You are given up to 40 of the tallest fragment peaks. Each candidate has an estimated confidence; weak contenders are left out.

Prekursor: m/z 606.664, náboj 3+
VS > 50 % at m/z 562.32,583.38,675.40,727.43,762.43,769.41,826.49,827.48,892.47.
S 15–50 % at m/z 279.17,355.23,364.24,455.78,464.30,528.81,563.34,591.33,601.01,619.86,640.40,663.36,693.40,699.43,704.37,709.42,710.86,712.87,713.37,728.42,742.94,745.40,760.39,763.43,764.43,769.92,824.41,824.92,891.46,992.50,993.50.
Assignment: KVNQIGSVTESIQACKL (prob. 50%); or KVNQIGSVTESLQACKL (prob. 50%)
Explained peaks for the first candidate: y7 = 762.43 | b7 = 727.43 | b8 = 826.49 | y5 = 562.32 | b5 = 583.38 | y6 = 675.40 | b8 isotope = 827.48 | y8 = 891.46 | y9 = 992.50 | b6 = 640.40 | y9 isotope = 993.50 | b7-H2O = 709.42 | precursor-H2O+++ = 601.01 | y7-NH3 = 745.40 | b7++ = 364.24 | b9++ = 464.30 | y7 isotope = 763.43 | a7 = 699.43 | y5 isotope = 563.34 | b10++ = 528.81

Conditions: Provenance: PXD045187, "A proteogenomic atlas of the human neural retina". The origin of the sample is Homo sapiens. Sample details: material: neural retina; clinical group: healthy (no visual impairment). Digested with chymotrypsin. Source instrument: timsTOF Pro 2. Fragment masses are of low resolution, good to about 0.5 m/z.